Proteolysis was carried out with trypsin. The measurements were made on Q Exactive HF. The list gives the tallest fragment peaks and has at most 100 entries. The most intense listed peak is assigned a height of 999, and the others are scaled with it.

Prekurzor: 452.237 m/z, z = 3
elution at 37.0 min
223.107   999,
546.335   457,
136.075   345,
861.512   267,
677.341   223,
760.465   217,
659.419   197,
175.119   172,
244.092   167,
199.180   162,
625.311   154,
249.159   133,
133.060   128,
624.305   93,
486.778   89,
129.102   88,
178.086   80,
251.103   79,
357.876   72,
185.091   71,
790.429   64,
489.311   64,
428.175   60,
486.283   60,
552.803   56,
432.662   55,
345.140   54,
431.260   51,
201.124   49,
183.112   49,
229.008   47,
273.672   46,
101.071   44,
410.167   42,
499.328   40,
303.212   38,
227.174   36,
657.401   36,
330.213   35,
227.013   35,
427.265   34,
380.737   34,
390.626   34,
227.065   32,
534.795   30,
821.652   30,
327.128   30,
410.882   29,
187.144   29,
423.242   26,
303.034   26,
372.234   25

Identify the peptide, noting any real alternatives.
SYDQTTIGSVKR (99%)

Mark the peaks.
101.071 (Imm-Q), 136.075 (Imm-Y), 175.119 (y1), 223.107 (a2), 244.092 (DQ internal), 251.103 (b2), 273.672 (y5++), 303.212 (y2), 327.128 (DQT-H2O internal), 330.213 (y6++), 345.140 (DQT internal), 380.737 (y7++), 431.260 (y8++), 486.283 (y9-H2O++), 486.778 (y9-NH3++), 489.311 (y4), 546.335 (y5), 552.803 (y10++), 659.419 (y6), 760.465 (y7), 861.512 (y8)

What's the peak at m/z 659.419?
The peak at m/z 659.419 comes from y6, that is, the last 6 residues (IGSVKR), charge 1+.

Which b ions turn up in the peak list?
b2.